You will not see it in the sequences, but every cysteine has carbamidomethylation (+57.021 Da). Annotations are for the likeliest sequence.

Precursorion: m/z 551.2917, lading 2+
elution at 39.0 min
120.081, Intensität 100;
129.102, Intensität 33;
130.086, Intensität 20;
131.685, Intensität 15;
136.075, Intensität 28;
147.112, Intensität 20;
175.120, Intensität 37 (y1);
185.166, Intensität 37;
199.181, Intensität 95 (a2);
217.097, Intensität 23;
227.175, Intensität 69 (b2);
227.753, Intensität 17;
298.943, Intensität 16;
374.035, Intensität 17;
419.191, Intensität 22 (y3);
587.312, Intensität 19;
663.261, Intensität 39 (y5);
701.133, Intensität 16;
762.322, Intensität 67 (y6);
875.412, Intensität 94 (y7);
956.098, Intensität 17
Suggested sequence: ILIVEDDER
Match confidence: almost certain, 99%
Other contenders: nothing close
Mods: none
Calculated monoisotopic mass: 1100.5714 Da
Error: -2.3 ppm
Intensity explained: 53%
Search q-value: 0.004
Protein match: Transcriptional regulatory protein RstA (L292_2383, S7YF20)
Protein's organism: Acinetobacter junii
Residues whose order the peaks leave open: E5-D6, D7-E8

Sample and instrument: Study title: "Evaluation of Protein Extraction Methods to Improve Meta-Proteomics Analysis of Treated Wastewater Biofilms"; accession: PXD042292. Digestion of the proteins employed trypsin. The mass spectrometer used for acquisition was Q Exactive HF.